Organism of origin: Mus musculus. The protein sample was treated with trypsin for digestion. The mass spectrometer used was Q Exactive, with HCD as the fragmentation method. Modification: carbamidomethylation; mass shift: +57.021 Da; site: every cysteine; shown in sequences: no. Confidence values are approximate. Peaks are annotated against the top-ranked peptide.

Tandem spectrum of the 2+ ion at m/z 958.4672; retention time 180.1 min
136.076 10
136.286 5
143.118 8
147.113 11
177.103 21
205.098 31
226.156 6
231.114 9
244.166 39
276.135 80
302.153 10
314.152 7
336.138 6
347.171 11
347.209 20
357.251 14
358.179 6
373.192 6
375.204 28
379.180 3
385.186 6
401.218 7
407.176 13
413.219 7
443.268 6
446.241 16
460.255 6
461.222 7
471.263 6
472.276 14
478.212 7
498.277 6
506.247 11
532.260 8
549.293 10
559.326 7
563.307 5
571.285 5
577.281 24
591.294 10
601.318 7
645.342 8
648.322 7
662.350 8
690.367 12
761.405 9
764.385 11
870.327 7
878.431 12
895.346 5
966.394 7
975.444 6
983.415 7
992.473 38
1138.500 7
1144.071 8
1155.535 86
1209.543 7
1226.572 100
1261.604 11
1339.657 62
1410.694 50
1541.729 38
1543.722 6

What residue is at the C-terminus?
The residue is lysine (K).

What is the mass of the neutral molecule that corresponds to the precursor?
Applying (m/z − 1.00728) × 2 yields 1914.920 Da.

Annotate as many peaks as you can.
| m/z | ion |
|---|---|
| 147.113 | y1 |
| 244.166 | y2 |
| 357.251 | y3 |
| 472.276 | y4 |
| 601.318 | y5 |
| 764.385 | y6 |
| 878.431 | y7 |
| 992.473 | y8 |
| 1155.535 | y9 |
| 1226.572 | y10 |
| 1339.657 | y11 |
| 1410.694 | y12 |
| 1541.729 | y13 |
| 205.098 | b2 |
| 276.135 | b3 |
| 375.204 | b4 |
| 506.247 | b5 |
| 577.281 | b6 |
| 690.367 | b7 |
| 761.405 | b8 |
| 226.156 | y2-H2O |
| 975.444 | y8-NH3 |
| 1138.500 | y9-NH3 |
| 1209.543 | y10-NH3 |
| 177.103 | a2 |
| 347.209 | a4 |
| 302.153 | int(AVM) |
| 373.192 | int(AVMA) |
| 136.076 | imm(Y) |

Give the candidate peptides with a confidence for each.
  GFAVMALAYNNYEDLPK, 99%

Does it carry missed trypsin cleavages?
No.

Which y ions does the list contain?
y1, y2, y3, y4, y5, y6, y7, y8, y9, y10, y11, y12 and y13.

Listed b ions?
b2, b3, b4, b5, b6, b7 and b8.

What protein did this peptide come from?
Acyl-coenzyme A thioesterase 3 (Acot3, Q9QYR7), residues 193 to 209; the same sequence is also encoded elsewhere (other genes: 1).